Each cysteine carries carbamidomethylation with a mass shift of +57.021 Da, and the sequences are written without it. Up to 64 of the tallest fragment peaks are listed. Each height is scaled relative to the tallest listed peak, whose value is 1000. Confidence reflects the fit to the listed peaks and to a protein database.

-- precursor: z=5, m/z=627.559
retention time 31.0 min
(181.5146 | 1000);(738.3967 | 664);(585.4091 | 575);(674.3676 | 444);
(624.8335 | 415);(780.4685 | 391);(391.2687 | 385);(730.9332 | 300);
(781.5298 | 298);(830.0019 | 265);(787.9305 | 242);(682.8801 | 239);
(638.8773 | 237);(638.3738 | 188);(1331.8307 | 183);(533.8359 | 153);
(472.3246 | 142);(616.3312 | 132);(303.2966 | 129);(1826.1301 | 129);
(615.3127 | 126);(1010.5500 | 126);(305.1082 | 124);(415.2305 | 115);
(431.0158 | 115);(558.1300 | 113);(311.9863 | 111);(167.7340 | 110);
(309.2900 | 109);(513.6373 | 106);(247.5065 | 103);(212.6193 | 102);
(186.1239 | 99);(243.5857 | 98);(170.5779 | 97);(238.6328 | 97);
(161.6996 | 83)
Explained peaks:
y4 472.3246
y5 +I 585.4091
y7 +PV 781.5298
y7(2+) 391.2687
y12(2+) 638.3738
y14(2+) +GK 730.9332
y15(2+) +V 780.4685
y16(2+) +V 830.0019
b12(2+) 624.8335
b13(2+) +V 674.3676
b14(2+) +Q 738.3967
b15(2+) +V 787.9305
int. GK 186.1239
y12(2+) isotope 638.8773
Interpretation: ATHTDGKPLVLDVQVVGKPGPNEPVIAILR, 0.90
Modifications: none
Theoretical neutral mass: 3132.7659 Da
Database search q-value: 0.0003
Observed mass: 3132.759 Da
Residues the ladder does not order: A1-D12, G17-K18, P19-E23, P24-V25, A27-R30

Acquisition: Species: Chlamydomonas reinhardtii. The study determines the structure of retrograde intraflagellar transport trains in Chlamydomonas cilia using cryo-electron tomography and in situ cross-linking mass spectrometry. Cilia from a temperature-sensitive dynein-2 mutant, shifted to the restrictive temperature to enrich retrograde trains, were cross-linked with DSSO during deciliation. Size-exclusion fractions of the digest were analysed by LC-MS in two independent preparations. Experimental condition: strain: CC-4422 (dhc1b-3, mt+); genotype: dhc1b-3 temperature-sensitive dynein-2 heavy chain mutant; material: cilia; treatment: 34 °C for 10 hours, in situ DSSO cross-linking; medium: Tris-acetate-phosphate (TAP); extract: DSSO cross-linked peptides, size exclusion chromatography fraction; fraction: SEC B2. The protease here was trypsin. MS instrument: Orbitrap Eclipse.